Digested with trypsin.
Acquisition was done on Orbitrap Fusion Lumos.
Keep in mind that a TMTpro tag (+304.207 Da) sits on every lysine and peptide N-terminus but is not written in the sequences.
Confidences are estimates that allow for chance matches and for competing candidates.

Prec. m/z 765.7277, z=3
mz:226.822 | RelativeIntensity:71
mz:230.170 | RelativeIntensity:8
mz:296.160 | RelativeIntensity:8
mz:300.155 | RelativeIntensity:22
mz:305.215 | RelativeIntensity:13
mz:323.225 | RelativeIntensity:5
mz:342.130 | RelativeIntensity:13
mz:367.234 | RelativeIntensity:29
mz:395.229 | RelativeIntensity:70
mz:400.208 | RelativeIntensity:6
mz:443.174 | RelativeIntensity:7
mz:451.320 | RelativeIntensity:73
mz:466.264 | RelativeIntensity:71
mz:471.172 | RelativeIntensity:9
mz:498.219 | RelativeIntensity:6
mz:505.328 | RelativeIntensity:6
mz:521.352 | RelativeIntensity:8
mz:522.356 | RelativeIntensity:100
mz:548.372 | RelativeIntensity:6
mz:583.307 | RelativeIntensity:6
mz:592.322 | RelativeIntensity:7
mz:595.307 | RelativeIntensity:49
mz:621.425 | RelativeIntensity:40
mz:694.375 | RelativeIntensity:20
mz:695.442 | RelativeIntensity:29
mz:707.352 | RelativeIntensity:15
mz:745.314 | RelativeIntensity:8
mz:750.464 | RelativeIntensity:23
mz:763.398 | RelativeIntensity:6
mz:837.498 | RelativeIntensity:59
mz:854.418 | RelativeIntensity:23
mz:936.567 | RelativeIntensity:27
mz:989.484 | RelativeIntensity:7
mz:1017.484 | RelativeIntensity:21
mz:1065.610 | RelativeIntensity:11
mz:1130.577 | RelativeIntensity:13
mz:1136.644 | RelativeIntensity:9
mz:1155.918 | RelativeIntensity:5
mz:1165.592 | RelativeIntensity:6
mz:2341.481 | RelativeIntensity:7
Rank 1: TAN(deam)DFYIPEDEPFK - 95%
Modified residues: deamidation on N3
Formula: C94[13C]14H157N17[15N]4O33
Bonds covered: 7 of 13
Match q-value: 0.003
Precursor neutral mass: 2294.161 Da
Residues the ladder does not order: T1-N3, P8-E11, P12-F13
Fragment annotation: 451.320 [y1], 695.442 [y3], 1165.592 [y7], 583.307 [y7++], 592.322 [b3], 707.352 [b4], 854.418 [b5], 1017.484 [b6], 1130.577 [b7], 989.484 [a6], 342.130 [int. PED], 471.172 [int. PEDE], 305.215 [tag ion]